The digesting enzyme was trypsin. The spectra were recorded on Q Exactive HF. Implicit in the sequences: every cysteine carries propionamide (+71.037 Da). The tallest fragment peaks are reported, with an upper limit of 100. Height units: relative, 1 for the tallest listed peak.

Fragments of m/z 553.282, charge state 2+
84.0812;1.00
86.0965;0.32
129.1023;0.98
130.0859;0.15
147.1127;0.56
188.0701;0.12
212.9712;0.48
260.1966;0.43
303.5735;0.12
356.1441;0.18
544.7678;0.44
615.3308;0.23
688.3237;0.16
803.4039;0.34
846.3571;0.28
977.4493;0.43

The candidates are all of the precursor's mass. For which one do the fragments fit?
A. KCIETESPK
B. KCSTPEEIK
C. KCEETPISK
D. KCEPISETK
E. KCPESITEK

Final answer: B, KCSTPEEIK. Matches (b and y ions) = 3 for A, 6 for B, 3 for C, 3 for D and 3 for E.

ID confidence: confident, 99%
Fragment matches:
- 84.0812: K-NH3 immonium
- 129.1023: y1-H2O
- 147.1127: y1
- 544.7678: precursor-NH3^2
- 977.4493: y8
- 260.1966: y2
- 803.4039: y7
- 86.0965: L/I immonium
- 846.3571: b7
- 615.3308: y5
- 356.1441: int PEE
- 130.0859: y1-NH3